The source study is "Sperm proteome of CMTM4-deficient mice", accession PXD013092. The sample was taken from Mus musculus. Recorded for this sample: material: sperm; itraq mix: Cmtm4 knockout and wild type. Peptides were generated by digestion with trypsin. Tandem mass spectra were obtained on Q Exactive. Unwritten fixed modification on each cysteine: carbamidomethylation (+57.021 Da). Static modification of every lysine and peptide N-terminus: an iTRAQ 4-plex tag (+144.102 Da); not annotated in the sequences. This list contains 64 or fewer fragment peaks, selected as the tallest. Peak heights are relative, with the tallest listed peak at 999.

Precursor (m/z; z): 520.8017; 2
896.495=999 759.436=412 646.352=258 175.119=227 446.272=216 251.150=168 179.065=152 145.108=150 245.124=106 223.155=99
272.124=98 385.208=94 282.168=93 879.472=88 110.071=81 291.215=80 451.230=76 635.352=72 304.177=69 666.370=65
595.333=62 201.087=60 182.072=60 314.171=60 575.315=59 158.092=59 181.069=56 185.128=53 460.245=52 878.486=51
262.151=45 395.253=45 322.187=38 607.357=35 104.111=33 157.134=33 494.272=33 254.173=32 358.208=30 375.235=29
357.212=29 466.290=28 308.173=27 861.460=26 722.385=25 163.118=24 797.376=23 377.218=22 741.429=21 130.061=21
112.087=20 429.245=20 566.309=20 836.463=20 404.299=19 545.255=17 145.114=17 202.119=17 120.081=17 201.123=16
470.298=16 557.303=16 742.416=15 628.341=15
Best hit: HLAEAISR 99%
Modifications: only the fixed ones
Chemical formula: C42[13C]3H77N14[15N]O13
Share of listed intensity explained: 47%
Bond coverage: 7 of 7
Source protein: Outer dynein arm-docking complex subunit 2 (Odad2, B2RY50)
Species: Mus musculus
Order not shown by the fragments: none
Peak assignments: y(1) at 175.119 | y(2) at 262.151 | y(3) at 375.235 | y(4) at 446.272 | y(5) at 575.315 | y(6) at 646.352 | y(7) at 759.436 | b(1) at 282.168 | b(2) at 395.253 | b(3) at 466.290 | b(4) at 595.333 | b(5) at 666.370 | y(1)-NH3 at 158.092 | y(2)-NH3 at 245.124 | y(3)-NH3 at 358.208 | y(4)-NH3 at 429.245 | y(5)-H2O at 557.303 | y(6)-H2O at 628.341 | y(7)-H2O at 741.429 | y(7)-NH3 at 742.416 | a(1) at 254.173 | int. AEA at 272.124 | int. LAE at 314.171 | int. LAEA at 385.208 | Imm-H at 110.071 | Imm-R-NH3 at 112.087 | whole tag at 145.108